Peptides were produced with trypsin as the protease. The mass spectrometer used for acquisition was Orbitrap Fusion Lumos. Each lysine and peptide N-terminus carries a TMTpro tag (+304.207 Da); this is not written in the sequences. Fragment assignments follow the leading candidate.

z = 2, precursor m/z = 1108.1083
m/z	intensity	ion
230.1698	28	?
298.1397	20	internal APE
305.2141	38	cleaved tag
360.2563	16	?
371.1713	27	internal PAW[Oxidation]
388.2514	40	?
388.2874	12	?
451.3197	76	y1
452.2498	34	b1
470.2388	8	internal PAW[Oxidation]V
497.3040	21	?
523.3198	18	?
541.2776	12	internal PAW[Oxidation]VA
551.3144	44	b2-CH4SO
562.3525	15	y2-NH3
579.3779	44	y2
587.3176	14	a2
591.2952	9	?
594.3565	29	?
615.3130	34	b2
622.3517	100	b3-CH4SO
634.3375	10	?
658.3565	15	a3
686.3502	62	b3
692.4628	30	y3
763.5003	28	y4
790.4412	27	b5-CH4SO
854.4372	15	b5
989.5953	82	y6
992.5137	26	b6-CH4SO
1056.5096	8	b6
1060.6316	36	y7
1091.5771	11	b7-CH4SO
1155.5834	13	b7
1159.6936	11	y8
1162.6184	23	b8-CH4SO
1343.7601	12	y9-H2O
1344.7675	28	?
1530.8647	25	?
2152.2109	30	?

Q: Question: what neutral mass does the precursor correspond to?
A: Computed: 2214.202 Da. Method: (m/z − 1.00728) × 2.

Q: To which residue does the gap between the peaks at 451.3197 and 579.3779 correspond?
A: The residue matching the gap of 128.0582 is glutamine (Q), residue mass 128.0586.

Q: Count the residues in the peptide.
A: It contains 14 residues.

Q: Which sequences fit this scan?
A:
1. M[Oxidation]YAPAW[Oxidation]VAPEALQK, probability 0.90

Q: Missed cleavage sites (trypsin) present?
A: No, none.